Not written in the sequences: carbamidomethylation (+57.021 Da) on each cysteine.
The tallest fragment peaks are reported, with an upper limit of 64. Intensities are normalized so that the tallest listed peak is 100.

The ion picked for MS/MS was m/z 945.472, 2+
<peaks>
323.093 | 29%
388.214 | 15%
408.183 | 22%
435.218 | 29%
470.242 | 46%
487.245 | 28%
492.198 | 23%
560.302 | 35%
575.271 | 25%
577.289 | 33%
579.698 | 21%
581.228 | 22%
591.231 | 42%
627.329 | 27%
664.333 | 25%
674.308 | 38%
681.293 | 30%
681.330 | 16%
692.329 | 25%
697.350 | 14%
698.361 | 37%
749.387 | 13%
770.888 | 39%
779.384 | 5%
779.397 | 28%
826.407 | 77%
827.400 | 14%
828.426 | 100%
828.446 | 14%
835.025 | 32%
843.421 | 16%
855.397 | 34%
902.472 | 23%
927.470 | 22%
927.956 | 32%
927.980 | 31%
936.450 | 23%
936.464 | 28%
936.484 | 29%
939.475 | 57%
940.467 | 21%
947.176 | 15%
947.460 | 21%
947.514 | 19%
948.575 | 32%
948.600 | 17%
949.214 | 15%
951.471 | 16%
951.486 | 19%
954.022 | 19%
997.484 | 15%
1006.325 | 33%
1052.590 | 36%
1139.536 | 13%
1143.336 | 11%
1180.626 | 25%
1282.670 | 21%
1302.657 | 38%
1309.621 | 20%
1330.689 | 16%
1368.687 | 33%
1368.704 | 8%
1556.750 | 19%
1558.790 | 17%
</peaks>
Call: SFVTSSTQILEHQDAVK
How sure: very strong
Modifications: none
Elemental formula: C82H132N22O29
Calculated monoisotopic mass: 1888.9531 Da
Matched intensity: 34%
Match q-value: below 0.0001
Precursor neutral mass: 1888.929 Da
Labelled peaks:
m/z 560.302: y5
m/z 697.350: y6
m/z 826.407: y7
m/z 939.475: y8
m/z 470.242: y8^2+
m/z 1052.590: y9
m/z 1180.626: y10
m/z 1368.704: y12
m/z 828.426: y15^2+
m/z 435.218: b4
m/z 951.471: b9
m/z 1330.689: b12
m/z 692.329: b7-18
m/z 1556.750: b14-17
m/z 1302.657: a12
m/z 936.484: parent-18^2+

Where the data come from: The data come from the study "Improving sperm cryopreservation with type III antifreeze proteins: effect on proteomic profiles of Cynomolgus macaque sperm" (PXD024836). Experimental condition: organism: Macaca fascicularis; material: sperm. Proteins were subjected to digestion with trypsin. Source instrument: timsTOF Pro.